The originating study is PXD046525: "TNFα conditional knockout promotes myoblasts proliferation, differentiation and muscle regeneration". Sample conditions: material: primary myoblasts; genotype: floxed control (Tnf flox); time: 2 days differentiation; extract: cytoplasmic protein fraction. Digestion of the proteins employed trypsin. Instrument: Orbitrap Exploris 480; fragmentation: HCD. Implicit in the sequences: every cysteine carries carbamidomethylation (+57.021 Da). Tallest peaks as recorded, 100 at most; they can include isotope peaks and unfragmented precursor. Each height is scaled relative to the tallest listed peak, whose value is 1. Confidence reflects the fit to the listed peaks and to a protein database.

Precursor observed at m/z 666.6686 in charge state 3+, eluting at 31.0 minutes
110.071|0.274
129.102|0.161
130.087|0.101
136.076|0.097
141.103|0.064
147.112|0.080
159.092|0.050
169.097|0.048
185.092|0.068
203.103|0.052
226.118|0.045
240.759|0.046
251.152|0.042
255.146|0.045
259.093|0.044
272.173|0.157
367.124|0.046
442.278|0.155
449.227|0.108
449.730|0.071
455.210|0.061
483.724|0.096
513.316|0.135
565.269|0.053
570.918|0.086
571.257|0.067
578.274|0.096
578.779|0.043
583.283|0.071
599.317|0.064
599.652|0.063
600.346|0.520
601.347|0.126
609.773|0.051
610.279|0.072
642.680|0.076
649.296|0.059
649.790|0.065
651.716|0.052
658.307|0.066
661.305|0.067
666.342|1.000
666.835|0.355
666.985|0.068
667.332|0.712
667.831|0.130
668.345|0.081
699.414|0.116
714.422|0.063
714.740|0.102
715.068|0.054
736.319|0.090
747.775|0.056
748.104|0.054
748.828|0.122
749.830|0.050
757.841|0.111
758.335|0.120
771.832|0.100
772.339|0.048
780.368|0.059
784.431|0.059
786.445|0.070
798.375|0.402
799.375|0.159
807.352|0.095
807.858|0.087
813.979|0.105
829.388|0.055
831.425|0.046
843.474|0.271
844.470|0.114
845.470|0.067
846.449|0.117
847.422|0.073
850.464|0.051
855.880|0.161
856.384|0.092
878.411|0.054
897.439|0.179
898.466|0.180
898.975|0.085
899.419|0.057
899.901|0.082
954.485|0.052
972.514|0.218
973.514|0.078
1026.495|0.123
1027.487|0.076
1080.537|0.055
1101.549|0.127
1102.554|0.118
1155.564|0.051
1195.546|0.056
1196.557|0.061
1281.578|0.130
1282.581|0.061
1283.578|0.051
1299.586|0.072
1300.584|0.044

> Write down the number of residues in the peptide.
A total of 20 residues.

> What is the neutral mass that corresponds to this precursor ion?
1996.984 Da, the result of (m/z minus 1.00728) times 3.

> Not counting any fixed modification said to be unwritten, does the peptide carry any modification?
No reportable modification.

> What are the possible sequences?
HLGSTSSQVEEGSVSAGLPR, 0.99

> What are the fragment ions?
Imm-H = 110.071, b2 = 251.152, y2-17 = 255.146, int EE = 259.093, y2 = 272.173, y4 = 442.278, b9^2+ = 449.227, b9^2+ iso1 = 449.730, y5 = 513.316, b6-18 = 565.269, b11^2+ = 578.274, b11^2+ iso1 = 578.779, b6 = 583.283, y6 = 600.346, y6 iso1 = 601.347, y7 = 699.414, b8-18 = 780.368, y8 = 786.445, b8 = 798.375, b8 iso1 = 799.375, y9 = 843.474, y9 iso1 = 844.470, y9 iso2 = 845.470, b9 = 897.439, y10-18 = 954.485, y10 = 972.514, y10 iso1 = 973.514, b10 = 1026.495, y11 = 1101.549, y11 iso1 = 1102.554, b12-17 = 1195.546, b12-17 iso1 = 1196.557, b13-18 = 1281.578, b13-18 iso1 = 1282.581, b13-18 iso2 = 1283.578, b13 = 1299.586, b13 iso1 = 1300.584

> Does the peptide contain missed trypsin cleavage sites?
Missed cleavages: none.

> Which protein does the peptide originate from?
Rho guanine nucleotide exchange factor 18 (Arhgef18, Q6P9R4), residues 929 to 948.

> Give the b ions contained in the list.
b2, b6, b8, b9, b10, b11 and b13.